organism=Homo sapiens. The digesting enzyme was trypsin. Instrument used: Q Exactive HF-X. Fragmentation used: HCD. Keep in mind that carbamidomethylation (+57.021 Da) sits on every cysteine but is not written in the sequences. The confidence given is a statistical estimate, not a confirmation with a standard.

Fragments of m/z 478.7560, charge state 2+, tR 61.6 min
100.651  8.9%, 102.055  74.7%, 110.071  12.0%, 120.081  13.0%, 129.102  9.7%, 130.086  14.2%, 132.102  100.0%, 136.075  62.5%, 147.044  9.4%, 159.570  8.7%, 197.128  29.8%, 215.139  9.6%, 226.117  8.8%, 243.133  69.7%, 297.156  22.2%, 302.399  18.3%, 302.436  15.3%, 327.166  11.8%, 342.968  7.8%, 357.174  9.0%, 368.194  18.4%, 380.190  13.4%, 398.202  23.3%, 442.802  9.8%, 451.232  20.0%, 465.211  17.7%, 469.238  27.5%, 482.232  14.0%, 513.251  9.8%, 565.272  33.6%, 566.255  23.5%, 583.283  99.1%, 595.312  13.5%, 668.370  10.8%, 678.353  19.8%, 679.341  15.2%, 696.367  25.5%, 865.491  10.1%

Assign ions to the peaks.
132.102 y1 | 327.166 b4 | 398.202 b5 | 469.238 b6 | 583.283 b7 | 696.367 b8 | 243.133 y2-H2O | 380.190 b5-H2O | 451.232 b6-H2O | 565.272 b7-H2O | 566.255 b7-NH3 | 678.353 b8-H2O | 679.341 b8-NH3 | 668.370 a8 | 226.117 internal-PGA | 297.156 internal-PGAA | 357.174 internal-NLE | 368.194 internal-PGAAA | 482.232 internal-PGAAAN | 102.055 imm E

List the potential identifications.
TPGAAANLEL
P(correct): 99%

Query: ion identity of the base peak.
The annotation at m/z 132.102 is y1, which stands for the last residue (L), charge 1+.